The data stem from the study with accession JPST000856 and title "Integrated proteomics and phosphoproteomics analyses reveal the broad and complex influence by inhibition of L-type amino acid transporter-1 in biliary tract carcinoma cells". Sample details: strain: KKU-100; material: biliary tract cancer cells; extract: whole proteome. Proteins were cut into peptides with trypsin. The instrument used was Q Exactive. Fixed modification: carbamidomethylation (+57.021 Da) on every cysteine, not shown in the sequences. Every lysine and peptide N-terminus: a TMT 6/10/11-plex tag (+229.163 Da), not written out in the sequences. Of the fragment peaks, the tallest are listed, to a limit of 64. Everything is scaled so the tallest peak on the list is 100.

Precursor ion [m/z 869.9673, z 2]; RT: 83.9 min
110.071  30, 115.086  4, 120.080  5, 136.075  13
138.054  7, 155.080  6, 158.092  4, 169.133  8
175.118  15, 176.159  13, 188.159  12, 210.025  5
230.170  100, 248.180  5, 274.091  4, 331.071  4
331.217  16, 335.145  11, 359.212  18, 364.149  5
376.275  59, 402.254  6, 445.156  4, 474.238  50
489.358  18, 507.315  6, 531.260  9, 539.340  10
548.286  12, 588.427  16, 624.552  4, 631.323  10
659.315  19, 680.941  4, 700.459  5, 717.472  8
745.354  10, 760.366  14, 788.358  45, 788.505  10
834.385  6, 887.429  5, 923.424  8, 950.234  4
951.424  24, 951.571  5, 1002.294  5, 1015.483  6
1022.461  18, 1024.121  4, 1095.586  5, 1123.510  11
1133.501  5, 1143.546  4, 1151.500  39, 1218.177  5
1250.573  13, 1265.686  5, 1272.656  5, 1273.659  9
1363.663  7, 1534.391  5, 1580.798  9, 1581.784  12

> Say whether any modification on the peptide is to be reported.
Yes, report deamidation on Q8.

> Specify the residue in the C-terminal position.
K (lysine).

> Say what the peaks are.
376.275 -> y(1), 489.358 -> y(2), 588.427 -> y(3), 717.472 -> y(4), 788.505 -> y(5), 951.571 -> y(6), 1265.686 -> y(9), 359.212 -> b(1), 474.238 -> b(2), 531.260 -> b(3), 659.315 -> b(4), 788.358 -> b(5), 951.424 -> b(6), 1022.461 -> b(7), 1151.500 -> b(8), 1250.573 -> b(9), 1363.663 -> b(10), 1133.501 -> b(8)-H2O, 331.217 -> a(1), 631.323 -> a(4), 760.366 -> a(5), 923.424 -> a(6), 1123.510 -> a(8), 364.149 -> int EYA, 136.075 -> Y immonium, 230.170 -> tag ion

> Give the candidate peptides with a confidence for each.
EDGQEYAQ[+0.9840]VIK (99%)

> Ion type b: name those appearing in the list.
b1, b2, b3, b4, b5, b6, b7, b8, b9 and b10.

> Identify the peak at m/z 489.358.
Identity of m/z 489.358: y(2) - the last 2 residues (IK), charge 1+.